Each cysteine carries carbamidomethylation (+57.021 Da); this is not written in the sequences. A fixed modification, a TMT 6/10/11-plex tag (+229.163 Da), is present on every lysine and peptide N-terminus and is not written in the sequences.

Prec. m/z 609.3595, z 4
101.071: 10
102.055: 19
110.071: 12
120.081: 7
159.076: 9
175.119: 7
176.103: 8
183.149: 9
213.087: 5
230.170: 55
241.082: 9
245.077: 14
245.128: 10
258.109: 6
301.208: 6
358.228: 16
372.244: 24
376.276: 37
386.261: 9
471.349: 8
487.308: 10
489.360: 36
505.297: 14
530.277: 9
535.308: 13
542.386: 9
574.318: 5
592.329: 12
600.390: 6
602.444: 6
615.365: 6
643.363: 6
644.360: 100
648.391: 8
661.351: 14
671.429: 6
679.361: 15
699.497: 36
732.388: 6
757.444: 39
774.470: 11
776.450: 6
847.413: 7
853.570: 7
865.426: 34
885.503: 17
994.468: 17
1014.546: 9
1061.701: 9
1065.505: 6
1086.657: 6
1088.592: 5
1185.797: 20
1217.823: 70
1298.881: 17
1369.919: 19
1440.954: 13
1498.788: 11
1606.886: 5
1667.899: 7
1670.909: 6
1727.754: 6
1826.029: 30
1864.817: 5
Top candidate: QFSSADEAALKEPIIK (99%)
Modifications: only the fixed ones
Calculated mass: 2433.4088 Da
Cleavages seen: 14 of 15
Source protein: Methylcrotonoyl-CoA carboxylase beta chain, mitochondrial (MCCC2, Q9HCC0)
Protein positions: 496-511
Explained peaks: 376.28 [y1], 489.36 [y2], 602.44 [y3], 699.50 [y4], 1185.80 [y6], 1298.88 [y7], 1369.92 [y8], 1440.95 [y9], 358.23 [b1], 505.30 [b2], 592.33 [b3], 679.36 [b4], 865.43 [b6], 994.47 [b7], 1065.51 [b8], 1606.89 [b11], 471.35 [y2-H2O], 574.32 [b3-H2O], 661.35 [b4-H2O], 732.39 [b5-H2O], 847.41 [b6-H2O], 542.39 [int ALK], 600.39 [int LKE], 671.43 [int ALKE], 101.07 [imm(Q)], 102.06 [imm(E)], 120.08 [imm(F)], 230.17 [intact tag]

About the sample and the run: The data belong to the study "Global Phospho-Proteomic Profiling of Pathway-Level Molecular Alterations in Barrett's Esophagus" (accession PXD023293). This one is from Homo sapiens. Enzymatic digestion was performed using trypsin. What were the spectra measured on? Q Exactive HF-X. Charge deconvolution was applied to those fragments whose charge was readable.